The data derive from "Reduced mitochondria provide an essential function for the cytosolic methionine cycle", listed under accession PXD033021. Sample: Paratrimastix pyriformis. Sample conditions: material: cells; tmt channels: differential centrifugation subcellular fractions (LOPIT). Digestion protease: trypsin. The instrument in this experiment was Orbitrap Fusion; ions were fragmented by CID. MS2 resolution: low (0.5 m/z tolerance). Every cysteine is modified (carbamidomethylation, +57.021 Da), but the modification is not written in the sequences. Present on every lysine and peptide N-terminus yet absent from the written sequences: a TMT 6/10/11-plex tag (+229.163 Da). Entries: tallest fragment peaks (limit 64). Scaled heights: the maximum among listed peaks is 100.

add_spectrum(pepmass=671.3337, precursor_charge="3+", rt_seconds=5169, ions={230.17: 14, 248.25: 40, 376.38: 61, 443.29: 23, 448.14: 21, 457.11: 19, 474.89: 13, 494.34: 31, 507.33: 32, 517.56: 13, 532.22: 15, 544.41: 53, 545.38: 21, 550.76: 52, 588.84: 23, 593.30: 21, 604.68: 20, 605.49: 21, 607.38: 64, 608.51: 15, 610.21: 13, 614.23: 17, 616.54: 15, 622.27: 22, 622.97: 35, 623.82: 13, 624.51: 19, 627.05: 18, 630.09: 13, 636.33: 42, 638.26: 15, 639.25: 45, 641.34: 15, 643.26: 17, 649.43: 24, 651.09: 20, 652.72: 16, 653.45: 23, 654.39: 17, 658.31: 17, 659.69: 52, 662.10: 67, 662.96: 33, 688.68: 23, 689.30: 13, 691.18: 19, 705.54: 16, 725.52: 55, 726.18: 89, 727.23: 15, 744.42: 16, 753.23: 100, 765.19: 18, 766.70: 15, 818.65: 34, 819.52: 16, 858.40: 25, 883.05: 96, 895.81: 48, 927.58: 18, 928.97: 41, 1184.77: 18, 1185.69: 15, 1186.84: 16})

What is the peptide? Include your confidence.
HM[Oxidation]QDTELFEEMK (98%)

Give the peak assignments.
  753.23 b10(2+)
  376.38 y1
  550.76 b7(2+)
  636.33 y3
  818.65 b11(2+)
  507.33 y2
  494.34 b6(2+)
  858.40 b5
  688.68 b9(2+)
  624.51 b8(2+)
  765.19 y4
  614.23 a3
  744.42 b10-H2O(2+)